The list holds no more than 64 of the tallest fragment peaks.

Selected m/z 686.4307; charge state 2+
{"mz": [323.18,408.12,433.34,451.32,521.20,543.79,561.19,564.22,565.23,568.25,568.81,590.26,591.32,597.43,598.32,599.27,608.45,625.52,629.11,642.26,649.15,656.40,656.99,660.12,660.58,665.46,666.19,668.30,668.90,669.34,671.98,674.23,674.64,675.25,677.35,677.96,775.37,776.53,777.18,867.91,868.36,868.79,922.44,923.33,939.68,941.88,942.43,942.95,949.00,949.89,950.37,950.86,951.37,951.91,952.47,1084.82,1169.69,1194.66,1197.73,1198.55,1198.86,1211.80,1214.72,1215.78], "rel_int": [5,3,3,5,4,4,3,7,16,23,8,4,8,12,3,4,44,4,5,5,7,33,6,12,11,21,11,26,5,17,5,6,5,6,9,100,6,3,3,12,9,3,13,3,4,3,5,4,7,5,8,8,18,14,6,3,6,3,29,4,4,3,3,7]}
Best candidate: (tmtpro)-QWRPIVLR [90%]
Molecular formula: C58[13C]7H107N17[15N]2O13
Monoisotopic mass: 1370.8471 Da
Precursor mass error: -0.2 ppm
Cleavages seen: 4 of 7
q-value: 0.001
Source protein: Cysteine--tRNA ligase (cysS, A0A291QB06)
Position in protein: 288-295
Residues the ladder does not order: W2-R3, P4-V6
Fragment matches: y5 (597.43), y7 (939.68), b1 (433.34), b3 (775.37), b6 (1084.82), b7 (1197.73), y7-NH3 (922.44), a2 (591.32), precursor-H2O++ (677.35), y5 13C (598.32), b3 13C (776.53), y7-NH3 13C (923.33), b7 13C (1198.55)

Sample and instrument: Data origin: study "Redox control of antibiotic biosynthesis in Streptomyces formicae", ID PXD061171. Derived from Streptomyces formicae. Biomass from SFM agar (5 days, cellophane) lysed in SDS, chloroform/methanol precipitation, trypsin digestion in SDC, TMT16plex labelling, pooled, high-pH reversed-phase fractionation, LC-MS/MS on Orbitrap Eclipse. Sample conditions: material: whole-cell biomass; medium: SFM agar; time: 5 days growth. Proteolysis: trypsin. The peptide ions were fragmented by CID; the mass spectrometer was Orbitrap Eclipse. Low-resolution MS/MS; allow 0.5 m/z on fragment masses.